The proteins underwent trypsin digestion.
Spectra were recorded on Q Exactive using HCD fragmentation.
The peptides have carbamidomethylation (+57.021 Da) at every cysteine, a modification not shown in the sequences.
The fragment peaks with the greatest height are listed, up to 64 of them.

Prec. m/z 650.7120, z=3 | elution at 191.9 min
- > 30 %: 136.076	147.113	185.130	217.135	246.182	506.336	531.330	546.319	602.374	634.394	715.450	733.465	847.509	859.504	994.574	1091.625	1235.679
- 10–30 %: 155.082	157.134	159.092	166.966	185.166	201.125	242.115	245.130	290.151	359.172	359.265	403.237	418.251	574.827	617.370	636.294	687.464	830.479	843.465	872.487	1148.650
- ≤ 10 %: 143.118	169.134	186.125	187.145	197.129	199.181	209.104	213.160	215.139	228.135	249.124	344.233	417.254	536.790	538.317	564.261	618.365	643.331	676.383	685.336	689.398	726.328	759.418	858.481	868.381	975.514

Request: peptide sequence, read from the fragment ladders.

The neutral mass is 1949.114 Da for the 3+ precursor at m/z 650.7120.

y ladder (C-terminus first), start = water + proton (19.018):
y1 147.113: +128.095 = K
y2 246.182: +99.069 = V
y3 359.265: +113.083 = L/I
y4 506.336: +147.071 = F
y5 634.394: +128.058 = Q
y6 733.465: +99.071 = V
y7 847.509: +114.044 = N
y8 994.574: +147.065 = F
y9 1091.625: +97.051 = P
y10 1148.650: +57.025 = G
y11 1235.679: +87.029 = S
MH+ minus the last y ion: 714.44 = an unresolved gap

The b ladder begins at 1.007 (a proton) and is read from the N-terminus:
b2 185.130: +184.123 = a gap that could be A + L/I
b ion 531.330: +346.200 = an unresolved gap
b ion 602.374: +71.044 = A
b ion 715.450: +113.076 = L/I
b ion 859.504: +144.054 = a gap that could be G + S

What the steps support is (184.123 Da)(346.200 Da)ALSGPFNVQFLVK; they leave the rest open. I and L are not distinguished.

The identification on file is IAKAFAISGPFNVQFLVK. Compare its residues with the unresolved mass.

IA weighs 184.121, for the gap of 184.123.
KAF weighs 346.200, for the gap of 346.200.
The whole peptide comes to 1949.114 Da, against 1949.114 measured.

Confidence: high
Fragment ions:
147.113 → y1
155.082 → GP internal
157.134 → a2
185.130 → b2
185.166 → LV-CO internal
201.125 → IS internal
213.160 → LV internal
217.135 → PF-CO internal
228.135 → VQ internal
242.115 → SGP internal
245.130 → PF internal
246.182 → y2
290.151 → AFA internal
359.172 → PFN internal
359.265 → y3
403.237 → AFAI internal
506.336 → y4
531.330 → b5
546.319 → y9++
574.827 → y10++
602.374 → b6
617.370 → y5-NH3
634.394 → y5
715.450 → b7
733.465 → y6
830.479 → y7-NH3
847.509 → y7
859.504 → b9
994.574 → y8
1091.625 → y9
1148.650 → y10
1235.679 → y11